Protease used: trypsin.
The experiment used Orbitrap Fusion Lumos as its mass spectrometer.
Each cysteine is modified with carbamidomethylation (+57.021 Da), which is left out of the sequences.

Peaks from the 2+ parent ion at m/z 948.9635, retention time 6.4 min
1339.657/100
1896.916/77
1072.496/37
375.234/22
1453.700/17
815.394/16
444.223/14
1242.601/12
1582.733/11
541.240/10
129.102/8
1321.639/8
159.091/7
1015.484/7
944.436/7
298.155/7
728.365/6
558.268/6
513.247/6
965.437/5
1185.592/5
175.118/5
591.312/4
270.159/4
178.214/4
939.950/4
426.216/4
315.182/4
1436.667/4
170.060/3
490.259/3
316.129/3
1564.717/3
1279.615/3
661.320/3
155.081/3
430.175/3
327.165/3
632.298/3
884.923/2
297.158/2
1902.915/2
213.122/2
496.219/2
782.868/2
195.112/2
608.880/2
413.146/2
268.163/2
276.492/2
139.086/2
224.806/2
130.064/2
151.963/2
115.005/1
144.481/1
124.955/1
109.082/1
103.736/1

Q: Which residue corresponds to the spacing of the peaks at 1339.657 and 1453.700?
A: Observed difference: 114.043. Matching residue: asparagine (N). Residue mass: 114.043.

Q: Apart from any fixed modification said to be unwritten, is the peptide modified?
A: No modifications to list.

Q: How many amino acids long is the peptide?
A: Length: 17 residues.

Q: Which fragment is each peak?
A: [(1339.657, "y13"), (1896.916, "precursor"), (1072.496, "y10"), (375.234, "y3"), (1453.700, "y14"), (815.394, "y7"), (444.223, "b3"), (1242.601, "y12"), (1582.733, "y15"), (541.240, "b4-NH3"), (1321.639, "y13-H2O"), (159.091, "imm W"), (1015.484, "y9"), (944.436, "y8"), (298.155, "b2-NH3"), (728.365, "y6"), (558.268, "b4"), (1185.592, "y11"), (175.118, "y1"), (591.312, "y5"), (939.950, "precursor-H2O++"), (426.216, "b3-H2O"), (315.182, "b2"), (1436.667, "y14-NH3"), (490.259, "y4"), (316.129, "int WE"), (1564.717, "y15-H2O"), (661.320, "y13-H2O++"), (155.081, "int PG"), (884.923, "y16++"), (782.868, "y15-H2O++"), (268.163, "int PGL")]

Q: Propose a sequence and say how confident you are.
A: KWENPGLGAESHTDSLR - 99%

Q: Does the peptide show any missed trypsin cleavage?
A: 1 missed: after K1.

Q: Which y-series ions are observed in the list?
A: y1, y3, y4, y5, y6, y7, y8, y9, y10, y11, y12, y13, y14, y15 and y16.

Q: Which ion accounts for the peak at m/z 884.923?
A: At m/z 884.923 the ion is y16++, which denotes the last 16 residues (WENPGLGAESHTDSLR), charge 2+.